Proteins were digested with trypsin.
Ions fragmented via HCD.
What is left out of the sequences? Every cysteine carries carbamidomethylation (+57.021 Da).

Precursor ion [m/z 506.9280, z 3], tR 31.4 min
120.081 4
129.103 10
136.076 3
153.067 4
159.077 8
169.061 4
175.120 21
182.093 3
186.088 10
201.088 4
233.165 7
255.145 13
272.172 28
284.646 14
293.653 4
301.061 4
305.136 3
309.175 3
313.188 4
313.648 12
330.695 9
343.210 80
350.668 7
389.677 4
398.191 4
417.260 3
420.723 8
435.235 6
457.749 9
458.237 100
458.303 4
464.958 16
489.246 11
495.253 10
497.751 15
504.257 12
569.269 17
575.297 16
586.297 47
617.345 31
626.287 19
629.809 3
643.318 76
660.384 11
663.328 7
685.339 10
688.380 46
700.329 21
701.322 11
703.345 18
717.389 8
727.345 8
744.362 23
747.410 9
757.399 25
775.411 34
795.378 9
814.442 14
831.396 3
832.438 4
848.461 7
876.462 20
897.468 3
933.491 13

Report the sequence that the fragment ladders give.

The precursor is at m/z 506.9280, its charge is 3+, and its neutral mass is 1517.762 Da.

With water plus a proton (19.018) as the starting point, the y ladder from the C-terminus reads:
y1 175.120: +156.102 = R
y2 272.172: +97.052 = P
y3 343.210: +71.038 = A
y4 458.237: +115.027 = D
y5 586.297: +128.060 = Q
y6 643.318: +57.021 = G
y7 744.362: +101.044 = T
y8 831.396: +87.034 = S
MH+ - last y ion: 687.37 = an unassigned stretch

b series (read from the N-terminus; start 1.007, a proton):
b? 417.260: +416.253 = an unassigned stretch
b? 617.345: +200.085 = a gap that may be A + E (this step gives no order)
b? 688.380: +71.035 = A
b? 775.411: +87.031 = S
b? 876.462: +101.051 = T
b? 933.491: +57.029 = G

Reading, N- to C-terminus: {416.253}{200.085}ASTGQDAPR (unresolved stretches are given as masses).

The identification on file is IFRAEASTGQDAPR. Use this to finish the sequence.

416.253: IFR, 416.254 by calculation
200.085: AE, 200.080 by calculation
Whole peptide: calculated 1517.759 Da, measured 1517.762.

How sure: high, 99%
Peak assignments:
mz,ion
175.120,y1
272.172,y2
343.210,y3
458.237,y4
586.297,y5
293.653,y5++
643.318,y6
744.362,y7
831.396,y8
629.809,y12++
703.345,y13++
417.260,b3
617.345,b5
309.175,b5++
688.380,b6
775.411,b7
876.462,b8
933.491,b9
255.145,y2-NH3
569.269,y5-NH3
284.646,y5-H2O++
626.287,y6-NH3
313.648,y6-NH3++
727.345,y7-NH3
757.399,b7-H2O
233.165,a2
660.384,a6
848.461,a8
159.077,internal AS
186.088,internal GQ
201.088,internal AE
504.257,internal FRAE
120.081,immonium F